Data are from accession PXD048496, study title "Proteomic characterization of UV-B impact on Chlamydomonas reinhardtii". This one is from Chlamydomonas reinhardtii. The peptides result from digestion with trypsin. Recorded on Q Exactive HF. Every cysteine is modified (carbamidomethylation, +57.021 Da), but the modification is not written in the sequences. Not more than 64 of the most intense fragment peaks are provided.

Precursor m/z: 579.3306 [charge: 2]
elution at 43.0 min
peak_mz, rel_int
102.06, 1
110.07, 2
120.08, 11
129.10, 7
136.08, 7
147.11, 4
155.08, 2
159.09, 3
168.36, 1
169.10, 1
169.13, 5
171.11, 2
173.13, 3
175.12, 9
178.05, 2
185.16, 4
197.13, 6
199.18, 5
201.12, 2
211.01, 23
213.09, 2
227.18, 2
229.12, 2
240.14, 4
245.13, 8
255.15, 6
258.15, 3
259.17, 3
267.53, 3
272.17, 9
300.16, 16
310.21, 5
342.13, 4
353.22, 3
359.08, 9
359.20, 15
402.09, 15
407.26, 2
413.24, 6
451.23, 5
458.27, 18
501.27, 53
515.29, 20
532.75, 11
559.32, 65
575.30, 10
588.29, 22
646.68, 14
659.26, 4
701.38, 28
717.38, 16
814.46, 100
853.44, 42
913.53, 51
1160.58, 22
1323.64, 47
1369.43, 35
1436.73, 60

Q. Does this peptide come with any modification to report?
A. No, there is none to report.

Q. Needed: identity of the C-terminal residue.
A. Residue: lysine (K).

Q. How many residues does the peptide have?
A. Residues: 10.

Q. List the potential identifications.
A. FPVLLSPQEK 99%

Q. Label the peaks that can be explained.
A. 102.06 is immonium E; 120.08 is immonium F; 129.10 is y1-H2O; 147.11 is y1; 245.13 is b2; 258.15 is y2-H2O; 310.21 is int. PVL; 501.27 is y4; 588.29 is y5; 701.38 is y6; 814.46 is y7; 913.53 is y8

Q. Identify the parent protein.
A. Inositol hexakisphosphate and diphosphoinositol-pentakisphosphate kinase (CHLRE_03g185500v5, A0A2K3DY21), residues 265 to 274.

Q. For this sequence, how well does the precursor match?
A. We calculate m/z 579.3319, so the error is -2.2 ppm.

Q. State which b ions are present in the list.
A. b2.